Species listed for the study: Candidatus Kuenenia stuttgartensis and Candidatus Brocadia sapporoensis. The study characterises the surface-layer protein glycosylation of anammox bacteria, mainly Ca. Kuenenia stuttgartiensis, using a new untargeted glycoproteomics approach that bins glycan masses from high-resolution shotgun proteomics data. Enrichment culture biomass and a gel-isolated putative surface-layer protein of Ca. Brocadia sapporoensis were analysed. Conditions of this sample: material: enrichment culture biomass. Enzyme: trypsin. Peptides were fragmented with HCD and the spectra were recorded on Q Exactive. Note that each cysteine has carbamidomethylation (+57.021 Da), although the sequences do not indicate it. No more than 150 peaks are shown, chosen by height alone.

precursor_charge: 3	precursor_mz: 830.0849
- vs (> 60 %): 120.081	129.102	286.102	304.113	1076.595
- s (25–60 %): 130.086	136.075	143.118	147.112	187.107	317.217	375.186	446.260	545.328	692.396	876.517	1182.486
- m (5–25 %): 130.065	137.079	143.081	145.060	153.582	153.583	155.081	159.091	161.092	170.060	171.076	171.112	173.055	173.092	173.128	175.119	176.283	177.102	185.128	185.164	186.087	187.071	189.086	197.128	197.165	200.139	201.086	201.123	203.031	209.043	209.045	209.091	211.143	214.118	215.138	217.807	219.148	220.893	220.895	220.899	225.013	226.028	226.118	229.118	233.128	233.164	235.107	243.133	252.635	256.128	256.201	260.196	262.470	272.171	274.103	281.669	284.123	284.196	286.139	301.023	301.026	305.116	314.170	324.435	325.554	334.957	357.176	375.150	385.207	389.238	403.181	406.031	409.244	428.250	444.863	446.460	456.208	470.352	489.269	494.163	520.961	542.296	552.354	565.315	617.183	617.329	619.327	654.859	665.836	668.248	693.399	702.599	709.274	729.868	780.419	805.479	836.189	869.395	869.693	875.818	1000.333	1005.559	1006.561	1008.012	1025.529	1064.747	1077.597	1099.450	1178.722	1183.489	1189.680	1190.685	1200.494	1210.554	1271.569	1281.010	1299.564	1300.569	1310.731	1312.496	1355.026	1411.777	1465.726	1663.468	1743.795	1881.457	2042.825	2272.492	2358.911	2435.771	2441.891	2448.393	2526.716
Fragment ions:
147.112  y1
260.196  y2
317.217  y3
446.260  y4
545.328  y5
692.396  y6
805.479  y7
876.517  y8
1005.559  y9
1076.595  y10
1189.680  y11
1008.012  y20(2+)
189.086  b2
304.113  b3
403.181  b4
668.248  b7
1099.450  b12
1200.494  b13
1299.564  b14
129.102  y1-H2O
130.086  y1-NH3
428.250  y4-H2O
171.076  b2-H2O
286.102  b3-H2O
456.208  b5-H2O
1182.486  b13-H2O
161.092  a2
375.186  a4
1271.569  a14
143.118  VA-CO internal
155.081  TA-H2O internal
171.112  VA internal
173.092  TA internal
173.128  TV-CO internal
185.128  LA internal
187.071  EG internal
201.086  AE internal
201.123  TV internal
229.118  VE internal
284.196  VLA internal
286.139  DVA internal
314.170  LAE internal
385.207  LAEA internal
489.269  IFVE internal
120.081  imm(F)
305.116  b3 iso1
693.399  y6 iso1
1006.561  y9 iso1
1077.597  y10 iso1
1183.489  b13-H2O iso1
1190.685  y11 iso1
1300.569  b14 iso1
Peptide: TSDVAGDGTTTATVLAEAIFVEGLK plus a sodium ion in place of a proton (+21.982 Da), site not determined
Probability: 90%